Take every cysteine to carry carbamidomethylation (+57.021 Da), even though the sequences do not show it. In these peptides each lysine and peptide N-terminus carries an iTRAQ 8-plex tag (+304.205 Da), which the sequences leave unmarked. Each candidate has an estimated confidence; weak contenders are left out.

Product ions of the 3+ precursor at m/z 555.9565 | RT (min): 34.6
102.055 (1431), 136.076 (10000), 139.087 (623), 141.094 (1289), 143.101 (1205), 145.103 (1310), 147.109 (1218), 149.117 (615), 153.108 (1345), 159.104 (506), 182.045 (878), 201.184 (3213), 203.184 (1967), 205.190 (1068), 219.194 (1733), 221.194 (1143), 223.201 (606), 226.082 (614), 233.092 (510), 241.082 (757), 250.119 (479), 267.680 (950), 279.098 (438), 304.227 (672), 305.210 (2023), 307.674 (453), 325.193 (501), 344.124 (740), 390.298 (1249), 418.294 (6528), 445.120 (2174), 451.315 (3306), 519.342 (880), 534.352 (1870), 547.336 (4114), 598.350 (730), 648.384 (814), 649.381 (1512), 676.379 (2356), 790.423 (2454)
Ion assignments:
451.315,y1 +K
598.350,y2 +M[Oxidation]
418.294,b1 +L
547.336,b2 +E
676.379,b3 +E
790.423,b4 +N
534.352,y2-CH4SO
649.381,y3-CH4SO
390.298,a1
519.342,a2
648.384,a3
279.098,internal-YD
102.055,Imm-E
136.076,Imm-Y
305.210,intact tag
Proposed sequence: LEENYDM[Oxidation]K
Est. probability: 0.99
Mods: oxidation on M7 | Calculated monoisotopic mass: 1664.8541 Da | Intensity explained: 60% | Bonds covered: 6 of 7 | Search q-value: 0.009

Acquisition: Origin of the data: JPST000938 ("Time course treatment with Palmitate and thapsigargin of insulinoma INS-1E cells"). Derived from Rattus rattus. Sample details: material: INS-1E insulinoma cells; strain: INS-1E. Enzyme used for proteolysis: trypsin. Instrument used: LTQ Orbitrap Velos. Fragmentation used: HCD.